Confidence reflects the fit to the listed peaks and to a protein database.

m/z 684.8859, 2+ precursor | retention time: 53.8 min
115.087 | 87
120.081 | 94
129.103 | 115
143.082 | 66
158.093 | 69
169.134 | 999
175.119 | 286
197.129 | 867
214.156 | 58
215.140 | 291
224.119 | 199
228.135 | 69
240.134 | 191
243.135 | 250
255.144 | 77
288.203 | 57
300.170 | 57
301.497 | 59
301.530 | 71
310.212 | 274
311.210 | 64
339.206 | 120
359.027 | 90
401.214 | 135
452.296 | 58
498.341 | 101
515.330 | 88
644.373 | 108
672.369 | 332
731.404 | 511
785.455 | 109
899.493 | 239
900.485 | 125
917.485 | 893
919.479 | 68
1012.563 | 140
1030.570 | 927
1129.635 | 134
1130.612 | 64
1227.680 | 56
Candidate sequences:
1) AAPVLWSEQVLR (confident)
Modified residues: none
Molecular formula: C63H101N17O17
Theoretical neutral mass: 1367.7561 Da
Error: +0.8 ppm
Matched intensity: 70%
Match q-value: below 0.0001
Measured neutral mass: 1367.757 Da
Interpreted peaks: int(PV-28) = 169.134 | y(8) = 1030.570 | y(7) = 917.485 | int(PV) = 197.129 | y(6) = 731.404 | y(1) = 175.119 | int(PVL) = 310.212 | b(3) = 240.134 | y(8)-18 = 1012.563 | y(9) = 1129.635 | b(4) = 339.206 | y(5) = 644.373 | y(4) = 515.330 | a(2) = 115.087 | y(1)-17 = 158.093 | int(QV) = 228.135 | b(2) = 143.082 | a(4) = 311.210 | int(LW) = 300.170 | y(2) = 288.203

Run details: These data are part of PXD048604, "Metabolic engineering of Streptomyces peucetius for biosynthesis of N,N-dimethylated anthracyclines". Organism(s): Streptomyces peucetius subsp. caesius. The industrial Streptomyces peucetius strain G001 was engineered with aclarubicin and rhodomycin pathway genes and a dnrS deletion to produce N,N-dimethylated anthracyclines. Label-free quantitative proteomics of the engineered strain MAG304, grown in E1 medium and harvested after 2, 3 or 4 days, was used to check whether the P450 DoxA is abundant enough. Enzyme: trypsin. Recorded with HCD fragmentation (instrument: Q Exactive HF).